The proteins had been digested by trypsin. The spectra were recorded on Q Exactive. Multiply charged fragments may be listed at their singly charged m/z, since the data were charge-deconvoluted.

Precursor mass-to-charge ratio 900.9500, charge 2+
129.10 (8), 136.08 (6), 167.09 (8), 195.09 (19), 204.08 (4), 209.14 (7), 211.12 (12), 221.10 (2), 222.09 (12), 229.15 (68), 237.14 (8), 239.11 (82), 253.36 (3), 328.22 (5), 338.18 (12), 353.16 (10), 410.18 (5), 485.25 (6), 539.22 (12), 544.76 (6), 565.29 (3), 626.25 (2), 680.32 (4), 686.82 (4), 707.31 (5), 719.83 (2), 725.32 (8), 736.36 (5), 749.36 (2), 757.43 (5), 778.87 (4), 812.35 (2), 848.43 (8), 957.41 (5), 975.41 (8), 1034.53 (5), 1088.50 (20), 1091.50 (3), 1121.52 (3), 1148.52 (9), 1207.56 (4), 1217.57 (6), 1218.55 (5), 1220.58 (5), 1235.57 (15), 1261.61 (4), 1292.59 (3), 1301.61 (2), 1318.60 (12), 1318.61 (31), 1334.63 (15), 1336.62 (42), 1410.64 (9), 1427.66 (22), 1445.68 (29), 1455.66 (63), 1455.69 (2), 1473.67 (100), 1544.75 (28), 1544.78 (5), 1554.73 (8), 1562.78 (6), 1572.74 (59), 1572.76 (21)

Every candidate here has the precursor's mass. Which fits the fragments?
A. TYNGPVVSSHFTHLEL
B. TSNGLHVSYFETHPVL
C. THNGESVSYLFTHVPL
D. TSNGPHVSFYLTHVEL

Which one? C, THNGESVSYLFTHVPL.

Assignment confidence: 99%
Interpreted peaks: {"y2 +PL": 229.15, "y3 +V": 328.22, "y14": 1562.78, "b2 +TH": 239.11, "b3 +N": 353.16, "b4 +G": 410.18, "b5 +E": 539.22, "b6 +S": 626.25, "b7 +V": 725.32, "b8 +S": 812.35, "b9 +Y": 975.41, "b10 +L": 1088.50, "b10(2+)": 544.76, "b11 +F": 1235.57, "b12 +T": 1336.62, "b13 +H": 1473.67, "b14 +V": 1572.74, "y14-H2O": 1544.78, "b2-H2O": 221.10, "b7-H2O": 707.31, "b9-H2O": 957.41, "b11-H2O": 1217.57, "b11-NH3": 1218.55, "b12-H2O": 1318.60, "b13-H2O": 1455.66, "b14-H2O": 1554.73, "a2": 211.12, "a13": 1445.68, "a14": 1544.75, "internal-HV-CO": 209.14, "internal-HV": 237.14, "internal-THV": 338.18, "internal-FTHV": 485.25, "imm. Y": 136.08}